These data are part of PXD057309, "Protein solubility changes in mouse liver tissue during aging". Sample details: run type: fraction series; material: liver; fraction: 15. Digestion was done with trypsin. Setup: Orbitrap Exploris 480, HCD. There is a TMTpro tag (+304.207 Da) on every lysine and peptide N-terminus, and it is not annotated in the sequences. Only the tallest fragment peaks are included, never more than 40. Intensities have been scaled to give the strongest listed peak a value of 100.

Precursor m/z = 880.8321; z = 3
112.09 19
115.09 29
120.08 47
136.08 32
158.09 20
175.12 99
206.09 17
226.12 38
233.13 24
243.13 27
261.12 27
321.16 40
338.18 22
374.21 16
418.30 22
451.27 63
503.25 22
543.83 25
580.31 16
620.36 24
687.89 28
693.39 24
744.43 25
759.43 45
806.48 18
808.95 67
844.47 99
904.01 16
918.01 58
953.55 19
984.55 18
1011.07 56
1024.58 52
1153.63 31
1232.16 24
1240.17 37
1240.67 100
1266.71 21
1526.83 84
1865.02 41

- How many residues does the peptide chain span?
  19 residues.

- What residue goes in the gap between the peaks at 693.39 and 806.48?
  Observed 113.09, residue mass 113.08, matched to leucine or isoleucine (L/I).

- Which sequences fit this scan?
  LSDRPQLPYLEAFILEIYR (confidence 0.99)

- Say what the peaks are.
  175.12 [y1 +R], 338.18 [y2 +Y], 451.27 [y3 +I], 580.31 [y4 +E], 693.39 [y5 +L], 806.48 [y6 +I], 953.55 [y7 +F], 1024.58 [y8 +A], 1153.63 [y9 +E], 1266.71 [y10 +L], 1526.83 [y12 +PY], 1865.02 [y15 +PQL], 1011.07 [y16^2 +R], 418.30 [b1 +L], 620.36 [b3 +SD], 687.89 [b9^2], 744.43 [b10^2 +L], 808.95 [b11^2 +E], 844.47 [b12^2 +A], 918.01 [b13^2 +F], 158.09 [y1-NH3], 321.16 [y2-NH3], 759.43 [b4-NH3], 984.55 [b6-NH3], 226.12 [internal-PQ], 233.13 [internal-PY-CO], 243.13 [internal-LE], 261.12 [internal-PY], 374.21 [internal-LPY], 503.25 [internal-PYLE], 112.09 [R-NH3 immonium], 120.08 [F immonium], 136.08 [Y immonium]

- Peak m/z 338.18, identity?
  m/z: 338.18 | Ion: y2 | Description: the last 2 residues (YR), charge 1+